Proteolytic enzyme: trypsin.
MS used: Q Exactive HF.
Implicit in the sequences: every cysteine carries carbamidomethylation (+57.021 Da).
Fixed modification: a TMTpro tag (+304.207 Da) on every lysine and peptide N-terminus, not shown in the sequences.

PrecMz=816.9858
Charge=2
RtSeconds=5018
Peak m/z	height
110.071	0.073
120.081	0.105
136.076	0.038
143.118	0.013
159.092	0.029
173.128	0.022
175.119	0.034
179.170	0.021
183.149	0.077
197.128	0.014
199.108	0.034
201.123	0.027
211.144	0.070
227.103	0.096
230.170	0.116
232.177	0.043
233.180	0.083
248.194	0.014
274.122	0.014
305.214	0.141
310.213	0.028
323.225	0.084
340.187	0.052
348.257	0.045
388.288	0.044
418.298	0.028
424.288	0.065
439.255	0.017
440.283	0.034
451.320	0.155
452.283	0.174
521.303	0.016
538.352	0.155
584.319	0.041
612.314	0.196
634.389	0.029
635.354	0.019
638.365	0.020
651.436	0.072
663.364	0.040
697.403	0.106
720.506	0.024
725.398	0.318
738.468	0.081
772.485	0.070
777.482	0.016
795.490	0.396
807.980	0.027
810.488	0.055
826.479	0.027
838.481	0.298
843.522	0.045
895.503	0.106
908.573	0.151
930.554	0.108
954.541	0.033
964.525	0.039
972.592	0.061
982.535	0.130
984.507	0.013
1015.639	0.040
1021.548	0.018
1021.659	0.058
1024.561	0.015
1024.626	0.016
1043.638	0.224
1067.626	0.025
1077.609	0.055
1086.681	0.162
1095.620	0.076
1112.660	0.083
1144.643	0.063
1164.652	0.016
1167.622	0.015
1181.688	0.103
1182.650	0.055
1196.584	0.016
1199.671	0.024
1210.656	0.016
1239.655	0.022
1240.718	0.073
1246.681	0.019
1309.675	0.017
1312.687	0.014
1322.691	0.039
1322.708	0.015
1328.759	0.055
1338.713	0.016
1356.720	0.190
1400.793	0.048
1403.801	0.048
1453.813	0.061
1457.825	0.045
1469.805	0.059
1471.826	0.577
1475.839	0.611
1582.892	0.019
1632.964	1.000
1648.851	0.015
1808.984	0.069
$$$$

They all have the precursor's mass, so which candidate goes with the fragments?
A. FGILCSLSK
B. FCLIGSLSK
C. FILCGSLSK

B fits best. Ion matches (b and y): 10 for A, 16 for B and 12 for C.

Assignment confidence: very strong, 99%
What each peak is:
ion	m/z
immonium F	120.081
tag ion	305.214
a1	424.288
y1	451.320
b1	452.283
y2	538.352
a2	584.319
b2	612.314
y3	651.436
a3	697.403
b3	725.398
y4	738.468
y5-H2O	777.482
y5	795.490
p-H2O²⁺	807.980
a4	810.488
b4	838.481
b5	895.503
y6	908.573
a6	954.541
b6-H2O	964.525
b6	982.535
y7	1021.659
a7	1067.626
b7-H2O	1077.609
b7	1095.620
y8	1181.688
b8	1182.650
p	1632.964